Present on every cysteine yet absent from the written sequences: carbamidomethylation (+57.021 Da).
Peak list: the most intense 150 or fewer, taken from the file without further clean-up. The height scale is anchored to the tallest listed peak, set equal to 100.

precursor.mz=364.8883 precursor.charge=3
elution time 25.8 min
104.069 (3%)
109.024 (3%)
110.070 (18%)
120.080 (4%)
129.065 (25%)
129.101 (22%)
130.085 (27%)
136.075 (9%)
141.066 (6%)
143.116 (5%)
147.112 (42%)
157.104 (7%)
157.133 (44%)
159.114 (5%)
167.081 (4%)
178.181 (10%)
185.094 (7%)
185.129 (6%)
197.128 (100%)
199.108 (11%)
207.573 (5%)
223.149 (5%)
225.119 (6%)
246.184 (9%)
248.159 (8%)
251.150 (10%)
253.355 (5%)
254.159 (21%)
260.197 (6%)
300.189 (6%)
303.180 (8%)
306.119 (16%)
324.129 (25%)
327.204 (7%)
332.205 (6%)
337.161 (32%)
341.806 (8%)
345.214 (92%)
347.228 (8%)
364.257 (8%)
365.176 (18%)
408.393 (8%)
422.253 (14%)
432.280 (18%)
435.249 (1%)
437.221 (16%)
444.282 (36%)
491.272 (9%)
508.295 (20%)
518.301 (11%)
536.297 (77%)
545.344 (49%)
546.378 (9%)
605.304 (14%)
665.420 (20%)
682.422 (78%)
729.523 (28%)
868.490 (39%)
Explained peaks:
- 147.112: y1
- 260.197: y2
- 347.228: y3
- 444.282: y4
- 254.159: b2
- 422.253: b4
- 536.297: b5
- 129.101: y1-H2O
- 130.085: y1-NH3
- 327.204: y6-H2O^2+
- 508.295: a5
Peptide: RPPANLPSLK 99%
Monoisotopic mass: 1091.6451 Da
Error: -1.9 ppm
Species: Drosophila melanogaster
Measured neutral mass: 1091.643 Da
Residues the ladder does not order: R1-P2, P3-A4

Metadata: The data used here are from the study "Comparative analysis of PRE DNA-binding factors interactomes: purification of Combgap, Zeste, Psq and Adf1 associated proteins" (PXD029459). The specimen is from Drosophila melanogaster. Recorded for this sample: strain: S2 cells; material: nuclear extract; extract: immunoprecipitation eluate. The protease used was trypsin. MS used: Orbitrap Fusion Lumos.